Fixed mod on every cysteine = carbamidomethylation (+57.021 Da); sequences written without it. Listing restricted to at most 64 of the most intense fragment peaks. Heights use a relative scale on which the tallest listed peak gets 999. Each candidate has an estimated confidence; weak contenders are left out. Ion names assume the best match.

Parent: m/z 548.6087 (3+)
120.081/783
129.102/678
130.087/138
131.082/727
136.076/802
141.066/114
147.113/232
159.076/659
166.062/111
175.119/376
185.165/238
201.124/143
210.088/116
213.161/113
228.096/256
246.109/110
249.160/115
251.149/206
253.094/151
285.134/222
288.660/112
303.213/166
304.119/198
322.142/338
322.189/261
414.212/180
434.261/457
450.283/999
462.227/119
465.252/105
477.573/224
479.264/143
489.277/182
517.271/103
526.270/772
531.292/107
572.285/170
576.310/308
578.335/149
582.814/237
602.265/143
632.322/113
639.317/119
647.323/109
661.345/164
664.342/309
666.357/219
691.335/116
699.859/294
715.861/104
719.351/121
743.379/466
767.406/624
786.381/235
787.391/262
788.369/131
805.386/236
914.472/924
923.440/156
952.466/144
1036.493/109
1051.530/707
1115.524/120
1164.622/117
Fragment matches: 147.113 is y1, 303.213 is y2, 450.283 is y3, 666.357 is y5, 767.406 is y6, 914.472 is y7, 1051.530 is y8, 526.270 is y8 2+, 1164.622 is y9, 582.814 is y9 2+, 664.342 is y10 2+, 699.859 is y11 2+, 743.379 is y12 2+, 159.076 is b2, 246.109 is b3, 129.102 is y1-H2O, 130.087 is y1-NH3, 141.066 is b2-H2O, 228.096 is b3-H2O, 131.082 is a2, 251.149 is internal-IH, 285.134 is internal-HF, 322.142 is internal-SAY, 414.212 is internal-YIH, 120.081 is imm. F, 136.076 is imm. Y
Best match: ASSAYIHFTTDFRK [0.99]
Elemental formula: C75H110N20O22
Calculated monoisotopic mass: 1642.8104 Da
Error: -3.7 ppm
Explained intensity: 64%
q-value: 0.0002
Order not fixed by the main ion series: A1-S2, T10-D11

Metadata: The sample originates from Pocillopora acuta. Recorded for this sample: material: whole larvae (pool of 10); time: planula larva. Peptides were produced with trypsin as the protease. The spectra come from Q Exactive HF, and fragmentation was by HCD.